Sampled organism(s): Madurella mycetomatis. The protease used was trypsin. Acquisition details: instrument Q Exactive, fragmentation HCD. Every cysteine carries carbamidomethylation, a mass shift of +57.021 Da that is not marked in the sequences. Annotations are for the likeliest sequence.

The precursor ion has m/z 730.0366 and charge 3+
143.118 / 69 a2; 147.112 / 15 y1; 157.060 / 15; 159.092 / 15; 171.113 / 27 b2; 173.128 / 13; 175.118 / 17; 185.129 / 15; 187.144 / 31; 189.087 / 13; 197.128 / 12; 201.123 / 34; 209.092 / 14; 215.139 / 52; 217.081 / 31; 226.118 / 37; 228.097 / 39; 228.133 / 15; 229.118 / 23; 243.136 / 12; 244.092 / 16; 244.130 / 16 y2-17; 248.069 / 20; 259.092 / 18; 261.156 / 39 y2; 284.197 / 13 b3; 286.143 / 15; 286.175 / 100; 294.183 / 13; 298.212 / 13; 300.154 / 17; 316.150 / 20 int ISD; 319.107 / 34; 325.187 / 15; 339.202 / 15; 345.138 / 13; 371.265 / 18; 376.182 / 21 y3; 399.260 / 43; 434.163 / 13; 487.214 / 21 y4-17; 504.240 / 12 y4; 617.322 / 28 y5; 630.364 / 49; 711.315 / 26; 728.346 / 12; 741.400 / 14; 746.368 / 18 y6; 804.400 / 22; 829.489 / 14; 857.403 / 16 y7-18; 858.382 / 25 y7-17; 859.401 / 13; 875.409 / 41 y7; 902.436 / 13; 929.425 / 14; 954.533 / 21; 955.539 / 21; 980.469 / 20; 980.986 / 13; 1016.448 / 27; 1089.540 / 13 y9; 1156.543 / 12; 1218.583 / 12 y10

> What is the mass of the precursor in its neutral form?
2187.088 Da, calculated as (m/z − 1.00728) × 3.

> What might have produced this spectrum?
GIISDINKEETLEELQDNK
Confidence in the match: 0.99

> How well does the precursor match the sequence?
From the calculated m/z, 730.0375, an error of -1.2 ppm follows.

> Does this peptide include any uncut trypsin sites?
1, located after K8.

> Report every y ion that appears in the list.
y1, y2, y3, y4, y5, y6, y7, y9 and y10.

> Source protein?
sphingolipid C(9)-methyltransferase (MMYC01_203310, A0A175W8H5), residues 230 to 248.